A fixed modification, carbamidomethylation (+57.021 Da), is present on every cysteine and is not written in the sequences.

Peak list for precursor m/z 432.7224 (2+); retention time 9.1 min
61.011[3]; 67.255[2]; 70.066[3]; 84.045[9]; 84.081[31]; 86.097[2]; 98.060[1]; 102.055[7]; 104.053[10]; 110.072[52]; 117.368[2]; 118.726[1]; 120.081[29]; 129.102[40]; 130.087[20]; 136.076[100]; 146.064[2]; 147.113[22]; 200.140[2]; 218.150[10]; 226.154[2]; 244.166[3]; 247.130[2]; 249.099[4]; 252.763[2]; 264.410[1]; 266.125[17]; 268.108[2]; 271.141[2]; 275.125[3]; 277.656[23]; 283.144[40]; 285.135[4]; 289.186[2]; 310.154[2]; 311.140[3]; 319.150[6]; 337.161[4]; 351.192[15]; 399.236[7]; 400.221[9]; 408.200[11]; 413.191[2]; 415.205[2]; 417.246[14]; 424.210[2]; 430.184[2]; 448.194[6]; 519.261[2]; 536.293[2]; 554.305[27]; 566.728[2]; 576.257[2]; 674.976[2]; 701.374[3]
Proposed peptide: YFHQAAK 0.99
PTMs: none | Calculated mass: 863.4290 Da | Explained intensity: 88% | Backbone bonds with an ion: 6 of 6 | Residues the ladder does not order: none
Fragment assignments:
61.011[3] [unknown]; 67.255[2] [unknown]; 70.066[3] [unknown]; 84.045[9] [imm Q-NH3]; 84.081[31] [imm K-NH3]; 86.097[2] [unknown]; 98.060[1] [unknown]; 102.055[7] [unknown]; 104.053[10] [unknown]; 110.072[52] [imm H]; 117.368[2] [unknown]; 118.726[1] [unknown]; 120.081[29] [imm F]; 129.102[40] [y1-H2O]; 130.087[20] [y1-NH3]; 136.076[100] [imm Y]; 146.064[2] [unknown]; 147.113[22] [y1]; 200.140[2] [y2-H2O]; 218.150[10] [y2]; 226.154[2] [unknown]; 244.166[3] [unknown]; 247.130[2] [unknown]; 249.099[4] [unknown]; 252.763[2] [unknown]; 264.410[1] [unknown]; 266.125[17] [internal HQ]; 268.108[2] [unknown]; 271.141[2] [internal QAA]; 275.125[3] [unknown]; 277.656[23] [y5++]; 283.144[40] [a2]; 285.135[4] [internal FH]; 289.186[2] [y3]; 310.154[2] [unknown]; 311.140[3] [b2]; 319.150[6] [unknown]; 337.161[4] [internal HQA]; 351.192[15] [y6++]; 399.236[7] [y4-H2O]; 400.221[9] [y4-NH3]; 408.200[11] [internal HQAA]; 413.191[2] [internal FHQ]; 415.205[2] [unknown]; 417.246[14] [y4]; 424.210[2] [prec-NH3++]; 430.184[2] [b3-H2O]; 448.194[6] [b3]; 519.261[2] [unknown]; 536.293[2] [unknown]; 554.305[27] [y5]; 566.728[2] [unknown]; 576.257[2] [b4]; 674.976[2] [unknown]; 701.374[3] [y6]

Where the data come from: The sample was prepared from Homo sapiens. Recorded for this sample: strain: U2OS; treatment: hydroxyurea; time: 24 h; extract: His10-SUMO-2 conjugate purification (denaturing). Proteolysis: trypsin. The peptide ions were fragmented by HCD.